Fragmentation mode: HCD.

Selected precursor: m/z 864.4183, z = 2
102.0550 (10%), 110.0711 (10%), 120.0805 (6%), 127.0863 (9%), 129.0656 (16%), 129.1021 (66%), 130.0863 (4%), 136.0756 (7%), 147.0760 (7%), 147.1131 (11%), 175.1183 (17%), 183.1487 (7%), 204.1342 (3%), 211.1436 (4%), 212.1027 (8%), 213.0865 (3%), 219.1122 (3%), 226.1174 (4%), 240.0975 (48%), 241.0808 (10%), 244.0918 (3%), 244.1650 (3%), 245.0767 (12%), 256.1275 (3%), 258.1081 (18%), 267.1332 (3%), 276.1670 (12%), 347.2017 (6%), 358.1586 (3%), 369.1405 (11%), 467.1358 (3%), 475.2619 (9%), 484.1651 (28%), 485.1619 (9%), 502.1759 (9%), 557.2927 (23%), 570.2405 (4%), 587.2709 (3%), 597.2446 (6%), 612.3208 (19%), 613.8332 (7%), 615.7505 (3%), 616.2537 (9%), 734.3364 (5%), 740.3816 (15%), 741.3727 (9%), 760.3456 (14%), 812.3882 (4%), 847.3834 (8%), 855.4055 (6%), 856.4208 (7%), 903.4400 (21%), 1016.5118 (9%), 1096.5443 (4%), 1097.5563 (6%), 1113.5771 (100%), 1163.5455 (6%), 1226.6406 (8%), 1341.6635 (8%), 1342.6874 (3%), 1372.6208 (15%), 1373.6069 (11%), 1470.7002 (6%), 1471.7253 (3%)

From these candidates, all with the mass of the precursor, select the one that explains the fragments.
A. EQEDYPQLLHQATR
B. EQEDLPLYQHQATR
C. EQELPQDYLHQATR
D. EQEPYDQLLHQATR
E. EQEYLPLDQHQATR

Candidate B.

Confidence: 0.99
Interpreted peaks: 1113.5771 [y9], 240.0975 [b2-18], 484.1651 [b4-18], 557.2927 [y9(2+)], 903.4400 [y7], 612.3208 [y5], 258.1081 [b2], 175.1183 [y1], 740.3816 [y6], 245.0767 [internal-ED], 276.1670 [y2], 369.1405 [b3-18], 102.0550 [a1], 110.0711 [imm(H)], 241.0808 [b2-17], 1016.5118 [y8], 502.1759 [b4], 475.2619 [y4], 183.1487 [internal-LP-28], 136.0756 [imm(Y)], 613.8332 [y10(2+)], 347.2017 [y3], 597.2446 [b5-18], 855.4055 [parent-18(2+)], 211.1436 [internal-LP], 1096.5443 [y9-17], 358.1586 [internal-EDL]